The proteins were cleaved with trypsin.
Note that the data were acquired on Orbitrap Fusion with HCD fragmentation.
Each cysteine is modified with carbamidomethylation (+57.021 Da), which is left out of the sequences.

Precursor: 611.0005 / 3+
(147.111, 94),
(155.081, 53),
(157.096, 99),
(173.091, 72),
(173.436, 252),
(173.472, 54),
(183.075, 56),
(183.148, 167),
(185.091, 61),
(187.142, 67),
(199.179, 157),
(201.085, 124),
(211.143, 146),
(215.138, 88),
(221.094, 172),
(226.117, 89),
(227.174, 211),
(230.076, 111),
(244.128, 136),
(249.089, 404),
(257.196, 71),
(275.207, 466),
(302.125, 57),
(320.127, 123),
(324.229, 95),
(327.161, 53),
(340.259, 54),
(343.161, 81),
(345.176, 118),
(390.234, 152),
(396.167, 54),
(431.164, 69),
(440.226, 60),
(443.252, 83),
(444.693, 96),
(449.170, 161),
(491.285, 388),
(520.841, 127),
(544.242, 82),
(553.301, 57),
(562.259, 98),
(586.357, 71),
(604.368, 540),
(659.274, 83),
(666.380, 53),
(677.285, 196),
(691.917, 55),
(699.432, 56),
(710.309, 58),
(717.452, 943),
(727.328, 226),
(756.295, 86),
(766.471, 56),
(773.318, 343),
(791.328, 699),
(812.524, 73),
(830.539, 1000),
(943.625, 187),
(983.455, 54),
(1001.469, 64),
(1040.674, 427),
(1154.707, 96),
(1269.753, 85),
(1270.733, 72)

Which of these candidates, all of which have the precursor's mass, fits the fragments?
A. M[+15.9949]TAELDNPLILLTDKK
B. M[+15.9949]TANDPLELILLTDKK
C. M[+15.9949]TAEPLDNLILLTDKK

The answer is A.

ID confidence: almost certain, 99%
Labelled peaks: 830.539 y7 | 717.452 y6 | 791.328 b7 | 604.368 y5 | 275.207 y2 | 1040.674 y9 | 249.089 b2 | 491.285 y4 | 773.318 b7-H2O | 727.328 b7-CH4SO | 227.174 internal LI | 677.285 b6 | 943.625 y8 | 221.094 a2 | 183.148 internal PL-CO | 449.170 b4 | 199.179 internal LI-CO | 390.234 y3 | 211.143 internal PL | 244.128 internal DK | 520.841 y9++ | 201.085 internal AE | 320.127 b3 | 345.176 internal TDK | 230.076 internal DN | 562.259 b5 | 1154.707 y10 | 324.229 internal PLI | 147.111 y1 | 215.138 internal LT | 1269.753 y11 | 659.274 b6-H2O | 443.252 internal LLTD | 544.242 b5-H2O | 343.161 internal LDN | 812.524 y7-H2O | 173.091 internal TA | 257.196 y2-H2O | 586.357 y5-H2O | 431.164 b4-H2O | 1001.469 b9 | 185.091 b2-CH4SO | 183.075 internal AE-H2O | 699.432 y6-H2O | 691.917 y12++ | 340.259 internal LIL | 983.455 b9-H2O | 155.081 internal TA-H2O